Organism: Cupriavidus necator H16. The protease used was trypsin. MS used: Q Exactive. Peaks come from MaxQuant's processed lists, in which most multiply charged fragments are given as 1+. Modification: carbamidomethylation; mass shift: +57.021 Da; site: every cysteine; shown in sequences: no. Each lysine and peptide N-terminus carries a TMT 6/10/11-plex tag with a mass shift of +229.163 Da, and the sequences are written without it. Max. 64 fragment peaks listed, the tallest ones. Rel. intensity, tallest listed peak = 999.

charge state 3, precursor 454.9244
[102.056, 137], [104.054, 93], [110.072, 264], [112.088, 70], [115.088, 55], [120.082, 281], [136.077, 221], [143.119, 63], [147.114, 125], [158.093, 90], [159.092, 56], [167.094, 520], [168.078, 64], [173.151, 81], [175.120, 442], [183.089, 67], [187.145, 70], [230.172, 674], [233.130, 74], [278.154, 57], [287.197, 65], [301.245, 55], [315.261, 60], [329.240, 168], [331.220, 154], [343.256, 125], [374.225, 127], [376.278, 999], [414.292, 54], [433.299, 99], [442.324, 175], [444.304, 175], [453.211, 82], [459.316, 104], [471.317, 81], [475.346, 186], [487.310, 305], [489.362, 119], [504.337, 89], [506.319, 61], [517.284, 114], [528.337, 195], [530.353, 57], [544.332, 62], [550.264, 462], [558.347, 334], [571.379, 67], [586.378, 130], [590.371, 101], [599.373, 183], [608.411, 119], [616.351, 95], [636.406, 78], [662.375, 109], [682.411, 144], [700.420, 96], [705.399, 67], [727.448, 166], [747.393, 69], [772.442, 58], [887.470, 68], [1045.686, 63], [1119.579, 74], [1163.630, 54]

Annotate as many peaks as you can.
[(175.12, "y1"), (453.21, "y3"), (550.26, "y4"), (343.26, "b1"), (414.29, "b2"), (471.32, "b3"), (528.34, "b4"), (599.37, "b5"), (700.42, "b6"), (158.09, "y1-NH3"), (682.41, "b6-H2O"), (315.26, "a1"), (571.38, "a5"), (112.09, "Imm-R-NH3"), (136.08, "Imm-Y"), (230.17, "tag ion")]

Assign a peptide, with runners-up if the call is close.
- LAGGATLPYDR, probability 0.99

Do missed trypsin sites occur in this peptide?
The peptide contains none.

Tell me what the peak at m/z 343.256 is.
Peak m/z 343.256 -> b1: the first residue (L), charge 1+.